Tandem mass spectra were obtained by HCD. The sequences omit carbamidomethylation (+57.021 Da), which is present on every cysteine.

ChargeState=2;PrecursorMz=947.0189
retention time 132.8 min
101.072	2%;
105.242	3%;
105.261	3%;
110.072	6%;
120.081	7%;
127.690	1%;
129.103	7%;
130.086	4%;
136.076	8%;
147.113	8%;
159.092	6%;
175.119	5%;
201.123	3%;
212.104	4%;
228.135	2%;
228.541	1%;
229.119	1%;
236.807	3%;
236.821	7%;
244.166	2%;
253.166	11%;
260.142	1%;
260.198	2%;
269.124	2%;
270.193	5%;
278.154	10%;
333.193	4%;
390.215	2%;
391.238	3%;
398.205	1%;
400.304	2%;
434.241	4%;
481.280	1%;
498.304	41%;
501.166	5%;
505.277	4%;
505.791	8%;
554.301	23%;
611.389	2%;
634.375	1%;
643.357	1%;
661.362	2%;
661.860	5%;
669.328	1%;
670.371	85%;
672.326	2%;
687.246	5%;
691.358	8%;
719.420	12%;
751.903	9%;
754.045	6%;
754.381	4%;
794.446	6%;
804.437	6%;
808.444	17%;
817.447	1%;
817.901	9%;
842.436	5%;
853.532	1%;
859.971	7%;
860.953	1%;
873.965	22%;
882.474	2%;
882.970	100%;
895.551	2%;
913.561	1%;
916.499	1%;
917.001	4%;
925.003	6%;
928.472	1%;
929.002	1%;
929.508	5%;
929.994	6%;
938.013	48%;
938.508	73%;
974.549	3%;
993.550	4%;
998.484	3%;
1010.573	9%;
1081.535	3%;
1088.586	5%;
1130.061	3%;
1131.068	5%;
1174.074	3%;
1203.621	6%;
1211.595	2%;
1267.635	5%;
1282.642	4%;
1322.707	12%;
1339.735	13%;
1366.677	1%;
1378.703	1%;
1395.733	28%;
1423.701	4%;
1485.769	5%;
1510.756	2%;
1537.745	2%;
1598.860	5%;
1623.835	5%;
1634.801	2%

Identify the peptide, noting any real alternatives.
LRLDLAGRDLTDYLMK
Certainty: very high

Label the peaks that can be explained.
129.103 is y1-18 | 130.086 is y1-17 | 136.076 is immonium Y | 147.113 is y1 | 201.123 is internal-LD-28 | 229.119 is internal-LD | 253.166 is b2-17 | 260.142 is y2-18 | 270.193 is b2 | 278.154 is y2 | 391.238 is y3 | 481.280 is b4-17 | 498.304 is b4 | 505.791 is b9(2+) | 554.301 is y4 | 611.389 is b5 | 661.362 is b12-18(2+) | 661.860 is b12-17(2+) | 669.328 is y5 | 670.371 is b12(2+) | 751.903 is b13(2+) | 808.444 is b14(2+) | 873.965 is b15(2+) | 895.551 is b8 | 938.013 is p-18(2+) | 938.508 is p-17(2+) | 993.550 is b9-17 | 998.484 is y8 | 1010.573 is b9 | 1282.642 is y11 | 1322.707 is b12-17 | 1339.735 is b12 | 1378.703 is y12-17 | 1395.733 is y12 | 1485.769 is b13-17 | 1510.756 is y13 | 1598.860 is b14-17 | 1623.835 is y14

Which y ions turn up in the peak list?
y1, y2, y3, y4, y5, y8, y11, y12, y13 and y14.

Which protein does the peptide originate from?
Actin, cytoplasmic 2 (ACTG1, P63261), residues 176 to 191; the same sequence is also encoded elsewhere (other genes: 2).